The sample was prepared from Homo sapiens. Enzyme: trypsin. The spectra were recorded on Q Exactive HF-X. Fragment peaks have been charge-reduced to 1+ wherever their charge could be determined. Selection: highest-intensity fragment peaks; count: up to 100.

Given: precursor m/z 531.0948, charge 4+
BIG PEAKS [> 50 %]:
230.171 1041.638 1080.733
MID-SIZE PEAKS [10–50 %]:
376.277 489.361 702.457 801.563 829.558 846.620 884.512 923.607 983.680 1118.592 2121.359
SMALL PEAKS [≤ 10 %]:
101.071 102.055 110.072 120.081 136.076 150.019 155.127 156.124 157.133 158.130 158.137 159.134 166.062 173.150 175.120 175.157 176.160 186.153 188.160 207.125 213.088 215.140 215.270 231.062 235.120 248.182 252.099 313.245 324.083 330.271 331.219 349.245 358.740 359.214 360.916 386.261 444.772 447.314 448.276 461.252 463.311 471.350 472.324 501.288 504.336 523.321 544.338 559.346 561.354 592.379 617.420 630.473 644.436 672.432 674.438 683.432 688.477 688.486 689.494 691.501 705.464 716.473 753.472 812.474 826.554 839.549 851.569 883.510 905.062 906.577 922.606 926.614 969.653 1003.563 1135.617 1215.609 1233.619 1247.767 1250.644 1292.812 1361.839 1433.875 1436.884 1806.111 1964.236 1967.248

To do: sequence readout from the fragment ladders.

The precursor's neutral mass is 2120.350 Da, given m/z 531.0948 and charge 4+.

y series, reading in from the C-terminus, initial value water plus a proton (19.018):
y1 376.277: +357.259 = K(+229.16)
y2 489.361: +113.084 = L/I
y3 846.620: +357.259 = K(+229.16)
y4 983.680: +137.060 = H
y5 1080.733: +97.053 = P
y7 1292.812: +212.079 = perhaps D + P (order unknown)
Whole peptide (MH+) minus the last y ion: 828.55 = residues not identified by this step

We read the b series from the N-terminus, starting from a proton (1.007):
b1 359.214: +358.207 = E with the terminal +229.16
b2 716.473: +357.259 = K(+229.16)
b3 829.558: +113.085 = L/I
b4 926.614: +97.056 = P
b5 1041.638: +115.024 = D

The assignment is [TMT6plex]-EK[TMT6plex]IPDPHK[TMT6plex]LK[TMT6plex], and calculation gives its mass as 2120.349 Da. Telling L from I takes more than these masses.

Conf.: 99%
Fragment assignments: immonium E (102.055); immonium H (110.072); internal PH-CO (207.125); internal PD (213.088); whole tag (230.171); internal PH (235.120); a1 (331.219); b2++ (358.740); b1 (359.214); y5+++ (360.916); y1 (376.277); y2-H2O (471.350); y2 (489.361); internal PHK[TMT6plex] (592.379); internal K[TMT6plex]IPD (683.432); a2 (688.477); internal PHK[TMT6plex]L (705.464); b2 (716.473); a3 (801.563); b3 (829.558); y3 (846.620); b4 (926.614); y4 (983.680); b5 (1041.638); y5 (1080.733); y7 (1292.812); parent (2121.359)